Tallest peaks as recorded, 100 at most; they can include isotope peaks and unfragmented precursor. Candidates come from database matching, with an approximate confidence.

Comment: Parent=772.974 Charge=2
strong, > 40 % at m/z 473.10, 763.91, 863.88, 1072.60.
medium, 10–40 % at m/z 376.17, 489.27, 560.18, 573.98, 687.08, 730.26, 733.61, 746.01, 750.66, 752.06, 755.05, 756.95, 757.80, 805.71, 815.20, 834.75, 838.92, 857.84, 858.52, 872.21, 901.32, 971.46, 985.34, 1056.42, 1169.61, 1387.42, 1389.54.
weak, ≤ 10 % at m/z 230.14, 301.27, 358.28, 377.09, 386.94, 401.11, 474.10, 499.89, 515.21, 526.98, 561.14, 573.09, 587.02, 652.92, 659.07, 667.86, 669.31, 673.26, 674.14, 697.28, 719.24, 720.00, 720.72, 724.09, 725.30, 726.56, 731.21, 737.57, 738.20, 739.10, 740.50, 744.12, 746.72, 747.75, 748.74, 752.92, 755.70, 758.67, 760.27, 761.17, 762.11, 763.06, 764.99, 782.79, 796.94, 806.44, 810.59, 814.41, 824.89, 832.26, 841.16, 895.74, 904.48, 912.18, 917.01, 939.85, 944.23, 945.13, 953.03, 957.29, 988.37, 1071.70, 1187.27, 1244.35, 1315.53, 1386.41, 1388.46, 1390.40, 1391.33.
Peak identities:
- 376.17: y1
- 489.27: y2
- 560.18: y3
- 673.26: y4
- 730.26: y5
- 858.52: y6
- 971.46: y7
- 1072.60: y8
- 473.10: b3
- 573.98: b4
- 687.08: b5
- 815.20: b6
- 872.21: b7
- 985.34: b8
- 1056.42: b9
- 1169.61: b10
- 669.31: b5-H2O
- 763.91: prec-H2O(2+)
- 377.09: y1 iso1
- 474.10: b3 iso1
- 561.14: y3 iso1
- 674.14: y4 iso1
- 731.21: y5 iso1
Assignment: [TMT6plex]-AGDTLQGIALK[TMT6plex]
Est. probability: 0.99
Runners-up: none
Mods: a TMT 6/10/11-plex tag on the N-terminus and a TMT 6/10/11-plex tag on K11 | Bonds covered: 8 of 10 | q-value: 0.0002 | Organism: Mus musculus | Measured neutral mass: 1543.933 Da | Order taken from the database: A1-D3

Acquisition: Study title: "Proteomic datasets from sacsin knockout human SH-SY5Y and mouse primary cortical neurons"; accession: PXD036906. Sample from Mus musculus. Protease: trypsin. These are CID spectra. Low-resolution MS/MS; allow 0.5 m/z on fragment masses.